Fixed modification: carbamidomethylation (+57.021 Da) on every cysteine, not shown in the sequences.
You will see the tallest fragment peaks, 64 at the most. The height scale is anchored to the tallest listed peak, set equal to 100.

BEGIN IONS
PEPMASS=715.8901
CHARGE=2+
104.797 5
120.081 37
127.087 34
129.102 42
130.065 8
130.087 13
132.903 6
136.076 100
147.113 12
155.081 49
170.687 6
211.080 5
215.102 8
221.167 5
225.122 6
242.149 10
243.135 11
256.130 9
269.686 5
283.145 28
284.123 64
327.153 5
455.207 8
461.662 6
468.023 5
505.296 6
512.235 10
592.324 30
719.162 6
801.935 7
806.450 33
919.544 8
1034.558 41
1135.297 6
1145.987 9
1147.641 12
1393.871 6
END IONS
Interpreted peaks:
ion	m/z
y1 +K	147.113
y5	505.296
y6 +S	592.324
y8 +TI	806.450
y9 +L	919.544
y10 +D	1034.558
y11 +L	1147.641
b2 +GP	155.081
b3 +E	284.123
b5 +LD	512.235
y1-H2O	129.102
y1-NH3	130.087
a2	127.087
a3	256.130
int(EL-H2O)	225.122
int(EL)	243.135
Peptide call: GPELDLTISGTTVK - high
Mods: none
Formula: C62H107N15O23
Theoretical neutral mass: 1429.7664 Da
Precursor mass error: -0.5 ppm
Intensity explained: 58%
Bond coverage: 8 of 13
Protein match: Putative beta-lactamase domain protein (NVIE_022830, A0A060HIZ0)
Position in protein: 360-373

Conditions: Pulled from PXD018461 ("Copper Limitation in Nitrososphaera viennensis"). The sample was obtained from Nitrososphaera viennensis EN76. Sample conditions: strain: EN76; material: cells; treatment: copper limitation (TETA chelator); time: 13 days; extract: TRIzol protein extract. The sample was digested using trypsin. Acquisition was done on Q Exactive Plus. These are deconvoluted peaks, so an ion of higher charge, the precursor included, can appear at its 1+ m/z.